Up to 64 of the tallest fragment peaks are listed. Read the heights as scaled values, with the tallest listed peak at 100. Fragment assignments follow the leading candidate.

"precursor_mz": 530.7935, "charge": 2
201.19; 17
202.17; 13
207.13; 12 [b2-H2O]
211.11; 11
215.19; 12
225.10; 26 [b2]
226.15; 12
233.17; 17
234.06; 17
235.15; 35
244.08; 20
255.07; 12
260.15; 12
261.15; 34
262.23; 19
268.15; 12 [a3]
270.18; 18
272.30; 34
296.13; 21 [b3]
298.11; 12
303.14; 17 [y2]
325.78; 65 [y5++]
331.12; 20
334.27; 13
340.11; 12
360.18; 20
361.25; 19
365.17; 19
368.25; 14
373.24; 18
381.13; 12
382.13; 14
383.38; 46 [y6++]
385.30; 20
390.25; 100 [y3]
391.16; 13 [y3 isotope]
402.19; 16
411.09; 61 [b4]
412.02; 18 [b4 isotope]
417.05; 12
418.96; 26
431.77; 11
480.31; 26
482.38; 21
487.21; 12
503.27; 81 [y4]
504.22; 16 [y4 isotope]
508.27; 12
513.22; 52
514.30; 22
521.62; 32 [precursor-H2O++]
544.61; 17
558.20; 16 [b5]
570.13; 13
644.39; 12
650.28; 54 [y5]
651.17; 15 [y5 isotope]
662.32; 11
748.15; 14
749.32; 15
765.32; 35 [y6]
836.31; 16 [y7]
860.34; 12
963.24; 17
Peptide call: [Gln->pyro-Glu]-QLADFISKR
Probability correct: 99%
Formula: C48H77N13O14
Bond coverage: 6 of 8
Organism: Bacillus subtilis
Order not shown by the fragments: Q1-L2, K8-R9

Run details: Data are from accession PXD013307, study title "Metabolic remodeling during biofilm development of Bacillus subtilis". Material from Bacillus subtilis subsp. subtilis NCIB 3610 = ATCC 6051 = DSM 10 was analysed. The sample: strain: NCIB 3610; material: pellicle biofilm cells; time: 32 h. The protease used was trypsin. These are HCD spectra. The fragment scans are low resolution (about ±0.5 m/z).